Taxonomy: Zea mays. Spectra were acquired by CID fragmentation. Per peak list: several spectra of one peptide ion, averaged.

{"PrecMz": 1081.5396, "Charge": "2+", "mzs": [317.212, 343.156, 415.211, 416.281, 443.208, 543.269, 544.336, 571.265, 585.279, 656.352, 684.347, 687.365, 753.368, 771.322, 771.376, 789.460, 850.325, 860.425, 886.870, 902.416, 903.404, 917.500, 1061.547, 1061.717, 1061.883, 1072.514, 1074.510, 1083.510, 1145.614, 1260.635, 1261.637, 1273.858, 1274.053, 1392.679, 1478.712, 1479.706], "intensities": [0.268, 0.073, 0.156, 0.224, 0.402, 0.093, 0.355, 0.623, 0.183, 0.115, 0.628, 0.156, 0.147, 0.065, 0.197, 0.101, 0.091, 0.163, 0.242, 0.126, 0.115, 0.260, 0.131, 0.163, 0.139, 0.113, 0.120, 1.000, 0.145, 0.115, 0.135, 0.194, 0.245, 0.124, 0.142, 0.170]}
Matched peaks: 317.212: y3 +IGK, 416.281: y4 +V, 544.336: y5 +Q, 917.500: y8 +EMI, 1145.614: y10 +DL, 1260.635: y11 +D, 1478.712: y13 +SM, 860.425: y15++ +QL, 443.208: b4, 571.265: b5 +Q, 684.347: b6 +L, 771.376: b7 +S, 902.416: b8 +M, 753.368: b7-H2O, 415.211: a4, 543.269: a5, 656.352: a6, 1072.514: precursor-H2O++, 343.156: internal-DVQ, 1261.637: y11 isotope, 1479.706: y13 isotope
Assignment: VEDVQLSMDDLEMIQVIGK, probability 0.99
Formula: C92H156N22O33S2; Calculated mass: 2161.0647 Da; Intensity explained: 60%; Bond coverage: 10 of 18; Order taken from the database: V1-V4, D10-L11, E12-I14, I17-K19